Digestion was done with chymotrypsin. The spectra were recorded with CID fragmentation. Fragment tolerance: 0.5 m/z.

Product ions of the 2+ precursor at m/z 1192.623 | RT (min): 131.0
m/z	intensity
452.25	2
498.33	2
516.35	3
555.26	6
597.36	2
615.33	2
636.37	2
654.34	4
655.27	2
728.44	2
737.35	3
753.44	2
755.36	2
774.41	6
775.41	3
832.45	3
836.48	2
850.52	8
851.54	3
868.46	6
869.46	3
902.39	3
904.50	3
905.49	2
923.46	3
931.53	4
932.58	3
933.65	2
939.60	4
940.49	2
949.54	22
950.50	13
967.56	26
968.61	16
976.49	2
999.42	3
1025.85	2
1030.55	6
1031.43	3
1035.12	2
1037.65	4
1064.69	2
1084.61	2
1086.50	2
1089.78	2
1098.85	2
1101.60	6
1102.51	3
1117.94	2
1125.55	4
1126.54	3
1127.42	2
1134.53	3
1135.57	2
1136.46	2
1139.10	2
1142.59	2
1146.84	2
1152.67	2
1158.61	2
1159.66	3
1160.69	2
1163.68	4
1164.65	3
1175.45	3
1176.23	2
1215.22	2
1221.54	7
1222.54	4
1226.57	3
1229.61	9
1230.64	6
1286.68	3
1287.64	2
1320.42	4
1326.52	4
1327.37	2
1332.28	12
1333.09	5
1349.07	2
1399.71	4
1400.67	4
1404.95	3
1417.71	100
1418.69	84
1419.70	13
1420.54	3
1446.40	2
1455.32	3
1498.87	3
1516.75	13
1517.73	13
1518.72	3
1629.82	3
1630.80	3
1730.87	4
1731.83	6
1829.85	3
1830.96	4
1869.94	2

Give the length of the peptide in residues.
23 residues.

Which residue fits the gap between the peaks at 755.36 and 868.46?
The two peaks differ by 113.10; this matches leucine or isoleucine (L/I), residue mass 113.08.

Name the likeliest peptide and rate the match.
[-17.0265]-QKLSDVTLVPVSC[+57.0215]SELEKAGAGL - near certain

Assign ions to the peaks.
498.33  y(6)-H2O
516.35  y(6)
555.26  b(5)
636.37  b(6)-H2O
654.34  b(6)
655.27  b(6) iso1
737.35  b(7)-H2O
755.36  b(7)
850.52  b(8)-H2O
868.46  b(8)
939.60  a(9)
949.54  b(9)-H2O
967.56  b(9)
968.61  b(9) iso1
1134.53  y(11)
1135.57  y(11) iso1
1163.68  b(11)
1164.65  b(11) iso1
1221.54  y(12)
1222.54  y(12) iso1
1399.71  y(14)-H2O
1400.67  y(14)-NH3
1417.71  y(14)
1418.69  y(14) iso1
1516.75  y(15)
1517.73  y(15) iso1
1629.82  y(16)
1630.80  y(16) iso1
1730.87  y(17)

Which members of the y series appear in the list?
y6, y11, y12, y14, y15, y16 and y17.